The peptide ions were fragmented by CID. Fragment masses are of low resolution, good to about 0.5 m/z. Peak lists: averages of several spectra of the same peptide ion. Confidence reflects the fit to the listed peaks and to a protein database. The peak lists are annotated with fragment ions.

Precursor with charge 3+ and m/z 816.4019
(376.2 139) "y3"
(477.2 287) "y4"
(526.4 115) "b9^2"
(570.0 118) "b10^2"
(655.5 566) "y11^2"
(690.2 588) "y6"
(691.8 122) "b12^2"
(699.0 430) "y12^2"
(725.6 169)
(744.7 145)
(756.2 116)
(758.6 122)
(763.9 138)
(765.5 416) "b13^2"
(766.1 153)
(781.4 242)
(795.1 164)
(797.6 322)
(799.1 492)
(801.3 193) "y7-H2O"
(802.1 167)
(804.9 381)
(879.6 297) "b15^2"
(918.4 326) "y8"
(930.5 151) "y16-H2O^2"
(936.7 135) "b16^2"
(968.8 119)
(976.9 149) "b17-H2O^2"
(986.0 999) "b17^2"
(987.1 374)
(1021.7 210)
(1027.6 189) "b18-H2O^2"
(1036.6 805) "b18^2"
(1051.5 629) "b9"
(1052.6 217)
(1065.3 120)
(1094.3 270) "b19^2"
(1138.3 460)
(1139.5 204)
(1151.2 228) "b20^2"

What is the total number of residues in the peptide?
Peptide length = 21 residues.

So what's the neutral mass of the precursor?
The expression (m/z − 1.00728) × 3 evaluates to 2446.184 Da.

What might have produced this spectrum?
1) DVELIC(+57.02)HIASPFFVENVTDNK [99%]

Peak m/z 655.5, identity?
The peak at m/z 655.5 is the ion y11^2, which here means the last 11 residues (PFFVENVTDNK), charge 2+.

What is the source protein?
Putative uncharacterized oxidoreductase C513.07 (SPAC513.07, Q9UT59), residues 74 to 94.